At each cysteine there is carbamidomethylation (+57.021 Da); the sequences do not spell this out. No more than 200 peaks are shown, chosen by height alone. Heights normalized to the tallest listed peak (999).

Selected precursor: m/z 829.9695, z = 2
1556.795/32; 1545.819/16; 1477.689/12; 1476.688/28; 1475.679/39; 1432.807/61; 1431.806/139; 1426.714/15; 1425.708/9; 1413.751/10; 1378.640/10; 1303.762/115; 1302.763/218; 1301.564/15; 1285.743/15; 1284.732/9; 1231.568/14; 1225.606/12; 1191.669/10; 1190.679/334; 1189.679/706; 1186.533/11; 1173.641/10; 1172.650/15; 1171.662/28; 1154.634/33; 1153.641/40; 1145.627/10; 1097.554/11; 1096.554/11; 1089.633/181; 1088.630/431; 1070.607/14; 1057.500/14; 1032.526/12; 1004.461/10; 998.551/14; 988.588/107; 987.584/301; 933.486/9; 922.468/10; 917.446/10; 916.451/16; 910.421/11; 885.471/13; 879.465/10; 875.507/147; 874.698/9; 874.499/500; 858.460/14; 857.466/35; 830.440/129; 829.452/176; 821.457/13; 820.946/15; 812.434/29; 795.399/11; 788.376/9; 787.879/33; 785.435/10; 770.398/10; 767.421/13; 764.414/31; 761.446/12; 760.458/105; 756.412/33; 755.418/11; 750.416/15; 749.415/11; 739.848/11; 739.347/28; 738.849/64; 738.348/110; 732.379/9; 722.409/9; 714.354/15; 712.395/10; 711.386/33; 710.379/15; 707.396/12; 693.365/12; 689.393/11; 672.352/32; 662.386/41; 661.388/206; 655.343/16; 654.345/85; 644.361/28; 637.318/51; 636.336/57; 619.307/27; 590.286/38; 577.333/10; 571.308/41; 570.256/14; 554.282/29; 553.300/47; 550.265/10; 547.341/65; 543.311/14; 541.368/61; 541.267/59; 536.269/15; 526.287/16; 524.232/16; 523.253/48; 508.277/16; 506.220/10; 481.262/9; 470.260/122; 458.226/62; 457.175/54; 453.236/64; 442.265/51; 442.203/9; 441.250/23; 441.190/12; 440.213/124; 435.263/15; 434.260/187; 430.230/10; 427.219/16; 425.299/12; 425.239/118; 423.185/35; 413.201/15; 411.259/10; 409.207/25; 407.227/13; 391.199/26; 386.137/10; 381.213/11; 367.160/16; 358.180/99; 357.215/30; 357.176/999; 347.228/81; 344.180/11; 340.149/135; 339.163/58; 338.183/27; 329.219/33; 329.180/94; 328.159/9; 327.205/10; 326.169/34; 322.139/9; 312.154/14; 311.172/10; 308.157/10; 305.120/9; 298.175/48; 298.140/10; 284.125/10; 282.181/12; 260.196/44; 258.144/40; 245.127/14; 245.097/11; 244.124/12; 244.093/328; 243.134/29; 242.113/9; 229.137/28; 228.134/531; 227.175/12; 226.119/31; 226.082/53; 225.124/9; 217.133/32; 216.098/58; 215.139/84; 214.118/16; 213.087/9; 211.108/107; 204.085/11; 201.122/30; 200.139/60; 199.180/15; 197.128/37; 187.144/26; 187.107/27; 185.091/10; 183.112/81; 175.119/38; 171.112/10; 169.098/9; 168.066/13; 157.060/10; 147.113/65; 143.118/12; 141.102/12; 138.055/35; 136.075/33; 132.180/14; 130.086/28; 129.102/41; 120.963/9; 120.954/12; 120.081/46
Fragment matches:
147.113	y1
260.196	y2
347.228	y3
434.260	y4
547.341	y5
661.388	y6
760.458	y7
874.499	y8
987.584	y9
1088.630	y10
1189.679	y11
1302.763	y12
1431.806	y13
228.134	b2
357.176	b3
470.260	b4
571.308	b5
672.352	b6
785.435	b7
998.551	b9
129.102	y1-H2O
130.086	y1-NH3
329.219	y3-H2O
644.361	y6-NH3
857.466	y8-NH3
1070.607	y10-H2O
1171.662	y11-H2O
1172.650	y11-NH3
1285.743	y12-NH3
707.396	y13-H2O(2+)
764.414	y14-H2O(2+)
211.108	b2-NH3
339.163	b3-H2O
340.149	b3-NH3
453.236	b4-NH3
553.300	b5-H2O
554.282	b5-NH3
654.345	b6-H2O
767.421	b7-H2O
200.139	a2
329.180	a3
442.265	a4
543.311	a5
821.457	precursor-NH3(2+)
183.112	int(LS-H2O)
187.144	int(LT-CO)
197.128	int(LT-H2O)
201.122	int(LS)
214.118	int(NV)
215.139	int(LT)
216.098	int(NE-CO)
225.124	int(EL-H2O)
226.082	int(NE-H2O)
243.134	int(EL)
244.093	int(NE)
326.169	int(ELT-H2O)
328.159	int(NVN)
344.180	int(ELT)
430.230	int(TTIN)
458.226	int(NELT)
229.137	b2 isotope
245.097	int(NE) isotope
358.180	b3 isotope
435.263	y4 isotope
655.343	b6-H2O isotope
662.386	y6 isotope
875.507	y8 isotope
988.588	y9 isotope
1089.633	y10 isotope
1190.679	y11 isotope
1303.762	y12 isotope
1432.807	y13 isotope
Call: INELTTINVNLSSIK
Reliability: 99%
Elemental formula: C72H127N19O25; Theoretical neutral mass: 1657.9251 Da; Mass error: -0.4 ppm; Cleavages seen: 13 of 14; Species: Psylliodes chrysocephalus

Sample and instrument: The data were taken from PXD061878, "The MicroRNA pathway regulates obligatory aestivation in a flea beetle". The sample was obtained from Psylliodes chrysocephalus. Sample conditions: material: whole body, adult females (pool of 4). Proteins were subjected to digestion with trypsin. Spectra were acquired by HCD fragmentation; the instrument was Q Exactive.